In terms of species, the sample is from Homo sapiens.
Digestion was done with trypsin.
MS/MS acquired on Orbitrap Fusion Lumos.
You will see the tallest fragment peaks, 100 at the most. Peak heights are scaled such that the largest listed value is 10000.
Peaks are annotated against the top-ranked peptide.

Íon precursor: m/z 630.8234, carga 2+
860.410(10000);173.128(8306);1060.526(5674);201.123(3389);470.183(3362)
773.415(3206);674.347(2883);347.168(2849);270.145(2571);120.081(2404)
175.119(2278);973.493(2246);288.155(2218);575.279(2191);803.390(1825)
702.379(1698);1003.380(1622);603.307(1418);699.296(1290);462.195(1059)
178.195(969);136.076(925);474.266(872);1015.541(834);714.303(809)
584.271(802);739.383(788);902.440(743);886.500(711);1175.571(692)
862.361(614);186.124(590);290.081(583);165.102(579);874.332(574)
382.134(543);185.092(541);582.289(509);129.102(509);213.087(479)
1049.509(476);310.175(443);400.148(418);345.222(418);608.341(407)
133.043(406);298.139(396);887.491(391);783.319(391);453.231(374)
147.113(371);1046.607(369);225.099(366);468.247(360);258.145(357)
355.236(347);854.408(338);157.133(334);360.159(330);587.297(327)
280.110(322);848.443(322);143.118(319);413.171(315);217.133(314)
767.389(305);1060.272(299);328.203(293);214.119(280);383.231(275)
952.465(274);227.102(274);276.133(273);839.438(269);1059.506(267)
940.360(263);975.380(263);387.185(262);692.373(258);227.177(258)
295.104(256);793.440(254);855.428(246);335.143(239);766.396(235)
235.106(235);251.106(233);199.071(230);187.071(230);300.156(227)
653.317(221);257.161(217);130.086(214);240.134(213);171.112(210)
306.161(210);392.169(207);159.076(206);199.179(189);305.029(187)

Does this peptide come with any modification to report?
Modifications to report: none.

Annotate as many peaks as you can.
175.119  y1 +R
347.168  y3 +GD
462.195  y4 +D
575.279  y5 +L
674.347  y6 +V
803.390  y7 +E
860.410  y8 +G
973.493  y9 +L
1060.526  y10 +S
201.123  b2 +SL
288.155  b3 +S
270.145  b3-H2O
383.231  b4-H2O
173.128  a2
143.118  int. LG-CO
159.076  int. GE-CO
171.112  int. LG
187.071  int. GE
240.134  int. SLG-H2O
258.145  int. SLG
300.156  int. LGE
387.185  int. SLGE

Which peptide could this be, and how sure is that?
SLSLGEVLDGDR
ID confidence: 99%
Apparently also in the isolation window: HSMNPFC[+57.0215]EIAVEEAVR (3+, m/z 630.29): b2 225.099, y3 345.222, b4 470.183, y4 474.266, y5 603.307, y6 702.379, b6 714.303, y7 773.415, b7 874.332, y8 886.500, b8 1003.380, y9 1015.541, y10 1175.571